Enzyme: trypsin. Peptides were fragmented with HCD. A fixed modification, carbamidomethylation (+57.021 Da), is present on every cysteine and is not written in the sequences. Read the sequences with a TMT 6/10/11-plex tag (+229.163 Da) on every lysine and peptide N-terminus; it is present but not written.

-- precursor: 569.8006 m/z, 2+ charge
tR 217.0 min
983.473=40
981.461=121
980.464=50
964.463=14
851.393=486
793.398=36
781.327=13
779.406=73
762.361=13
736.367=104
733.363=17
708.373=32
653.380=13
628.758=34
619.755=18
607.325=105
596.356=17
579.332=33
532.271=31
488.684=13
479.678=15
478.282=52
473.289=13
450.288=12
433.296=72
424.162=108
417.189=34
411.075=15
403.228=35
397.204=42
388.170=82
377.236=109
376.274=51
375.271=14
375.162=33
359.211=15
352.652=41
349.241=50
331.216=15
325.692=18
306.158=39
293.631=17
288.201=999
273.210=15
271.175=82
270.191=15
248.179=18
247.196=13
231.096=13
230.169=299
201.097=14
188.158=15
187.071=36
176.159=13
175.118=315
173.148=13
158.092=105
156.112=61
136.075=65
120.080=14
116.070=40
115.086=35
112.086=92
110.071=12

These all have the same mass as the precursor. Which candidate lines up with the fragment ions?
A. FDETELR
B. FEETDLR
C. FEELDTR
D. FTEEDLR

Answer: D (FTEEDLR). b and y ion matches: 6 for A, 8 for B, 4 for C and 10 for D.

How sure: confident
Explained peaks: 288.201 = y2, 851.393 = b5, 175.118 = y1, 230.169 = whole tag, 377.236 = b1, 607.325 = b3, 158.092 = y1-NH3, 736.367 = b4, 112.086 = immonium R-NH3, 271.175 = y2-NH3, 478.282 = b2, 349.241 = a1, 403.228 = y3, 579.332 = a3, 708.373 = a4, 532.271 = y4, 270.191 = y2-H2O, 120.080 = immonium F, 231.096 = internal TE, 762.361 = y6, 450.288 = a2